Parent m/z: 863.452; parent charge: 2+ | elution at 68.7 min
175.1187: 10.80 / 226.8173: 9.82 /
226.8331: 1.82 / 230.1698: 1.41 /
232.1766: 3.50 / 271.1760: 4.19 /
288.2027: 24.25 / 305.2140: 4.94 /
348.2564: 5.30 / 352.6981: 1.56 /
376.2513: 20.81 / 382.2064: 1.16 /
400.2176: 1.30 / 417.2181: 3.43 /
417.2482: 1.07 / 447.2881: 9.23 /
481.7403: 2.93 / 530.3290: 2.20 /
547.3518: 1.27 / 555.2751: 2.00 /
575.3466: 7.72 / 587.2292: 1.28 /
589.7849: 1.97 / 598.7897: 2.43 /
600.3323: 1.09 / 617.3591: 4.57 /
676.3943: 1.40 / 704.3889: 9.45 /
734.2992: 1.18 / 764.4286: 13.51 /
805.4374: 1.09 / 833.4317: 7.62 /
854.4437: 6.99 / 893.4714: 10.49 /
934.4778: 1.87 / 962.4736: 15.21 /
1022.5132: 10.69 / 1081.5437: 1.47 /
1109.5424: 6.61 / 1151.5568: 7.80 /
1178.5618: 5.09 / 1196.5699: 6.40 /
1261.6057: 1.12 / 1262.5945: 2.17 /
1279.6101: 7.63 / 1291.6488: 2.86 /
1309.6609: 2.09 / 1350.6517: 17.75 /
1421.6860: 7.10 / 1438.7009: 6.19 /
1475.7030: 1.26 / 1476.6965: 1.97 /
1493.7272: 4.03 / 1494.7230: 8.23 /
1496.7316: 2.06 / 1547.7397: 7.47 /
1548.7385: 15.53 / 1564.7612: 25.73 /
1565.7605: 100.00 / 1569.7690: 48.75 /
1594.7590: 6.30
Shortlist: {"(tmtpro)-AAQEEEFSLELR": "confident, 99%"}
Calculated mass: 1724.8906 Da
Matched intensity: 50%
Neutral mass: 1724.889 Da
Stretches of unproven order: none
Labelled peaks:
175.1187: 10.80 "y1+" / 226.8173: 9.82 "?" /
226.8331: 1.82 "?" / 230.1698: 1.41 "?" /
232.1766: 3.50 "?" / 271.1760: 4.19 "y2-NH3+" /
288.2027: 24.25 "y2+" / 305.2140: 4.94 "tag ion" /
348.2564: 5.30 "a1+" / 352.6981: 1.56 "?" /
376.2513: 20.81 "b1+" / 382.2064: 1.16 "?" /
400.2176: 1.30 "y3-NH3+" / 417.2181: 3.43 "?" /
417.2482: 1.07 "y3+" / 447.2881: 9.23 "b2+" /
481.7403: 2.93 "?" / 530.3290: 2.20 "y4+" /
547.3518: 1.27 "a3+" / 555.2751: 2.00 "?" /
575.3466: 7.72 "b3+" / 587.2292: 1.28 "?" /
589.7849: 1.97 "?" / 598.7897: 2.43 "?" /
600.3323: 1.09 "y5-NH3+" / 617.3591: 4.57 "y5+" /
676.3943: 1.40 "a4+" / 704.3889: 9.45 "b4+" /
734.2992: 1.18 "?" / 764.4286: 13.51 "y6+" /
805.4374: 1.09 "a5+" / 833.4317: 7.62 "b5+" /
854.4437: 6.99 "parent-H2O++" / 893.4714: 10.49 "y7+" /
934.4778: 1.87 "a6+" / 962.4736: 15.21 "b6+" /
1022.5132: 10.69 "y8+" / 1081.5437: 1.47 "a7+" /
1109.5424: 6.61 "b7+" / 1151.5568: 7.80 "y9+" /
1178.5618: 5.09 "b8-H2O+" / 1196.5699: 6.40 "b8+" /
1261.6057: 1.12 "y10-H2O+" / 1262.5945: 2.17 "y10-NH3+" /
1279.6101: 7.63 "y10+" / 1291.6488: 2.86 "b9-H2O+" /
1309.6609: 2.09 "b9+" / 1350.6517: 17.75 "y11+" /
1421.6860: 7.10 "b10-NH3+" / 1438.7009: 6.19 "b10+" /
1475.7030: 1.26 "?" / 1476.6965: 1.97 "?" /
1493.7272: 4.03 "?" / 1494.7230: 8.23 "?" /
1496.7316: 2.06 "?" / 1547.7397: 7.47 "?" /
1548.7385: 15.53 "?" / 1564.7612: 25.73 "?" /
1565.7605: 100.00 "?" / 1569.7690: 48.75 "?" /
1594.7590: 6.30 "?"

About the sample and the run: The proteins had been digested by trypsin. Which instrument? Orbitrap Fusion Lumos.